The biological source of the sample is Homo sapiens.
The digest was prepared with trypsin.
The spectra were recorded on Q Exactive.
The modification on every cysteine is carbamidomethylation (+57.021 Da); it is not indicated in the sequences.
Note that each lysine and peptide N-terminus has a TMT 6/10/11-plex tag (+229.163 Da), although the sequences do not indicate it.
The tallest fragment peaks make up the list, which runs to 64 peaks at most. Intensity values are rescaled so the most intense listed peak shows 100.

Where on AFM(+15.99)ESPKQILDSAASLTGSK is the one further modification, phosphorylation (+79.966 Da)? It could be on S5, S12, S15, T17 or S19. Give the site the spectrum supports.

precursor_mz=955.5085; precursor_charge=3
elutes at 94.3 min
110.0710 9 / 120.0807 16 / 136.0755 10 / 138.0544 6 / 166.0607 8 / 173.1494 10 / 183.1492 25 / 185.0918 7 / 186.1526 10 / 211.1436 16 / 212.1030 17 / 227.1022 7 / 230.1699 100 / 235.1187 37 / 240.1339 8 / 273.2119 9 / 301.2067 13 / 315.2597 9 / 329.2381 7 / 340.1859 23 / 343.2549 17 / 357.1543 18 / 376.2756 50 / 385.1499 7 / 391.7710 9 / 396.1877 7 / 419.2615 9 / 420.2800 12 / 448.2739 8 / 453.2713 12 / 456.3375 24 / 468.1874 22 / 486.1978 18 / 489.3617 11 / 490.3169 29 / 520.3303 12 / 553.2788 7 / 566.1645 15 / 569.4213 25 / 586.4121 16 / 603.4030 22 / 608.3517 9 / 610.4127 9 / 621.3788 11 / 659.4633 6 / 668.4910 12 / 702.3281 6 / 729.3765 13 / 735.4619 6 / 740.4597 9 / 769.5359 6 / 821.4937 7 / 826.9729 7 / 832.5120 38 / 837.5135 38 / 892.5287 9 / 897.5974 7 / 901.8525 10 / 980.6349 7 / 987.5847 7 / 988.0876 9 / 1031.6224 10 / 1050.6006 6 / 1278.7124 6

The residue carrying it is S5: AFM(+15.99)ES(+79.97)PKQILDSAASLTGSK. The evidence from y15²⁺ at 987.5847, y9 at 1050.6006 and y11 at 1278.7124 fits S5 and not S12. The observation of y6 at 821.4937, y7 at 892.5287 and y15²⁺ at 987.5847 is consistent with S5 and inconsistent with S15. The ion evidence from y4 at 621.3788, y6 at 821.4937 and y7 at 892.5287 matches a modified S5 and not a modification on T17.

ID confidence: 99%
Ion assignments: [(376.2756, "y1"), (520.3303, "y3"), (621.3788, "y4"), (821.4937, "y6"), (892.5287, "y7"), (1050.6006, "y9"), (1278.7124, "y11"), (987.5847, "y15²⁺"), (301.2067, "b1"), (448.2739, "b2"), (273.2119, "a1"), (420.2800, "a2"), (120.0807, "imm(F)"), (230.1699, "cleaved tag"), (988.0876, "y15²⁺ iso1")]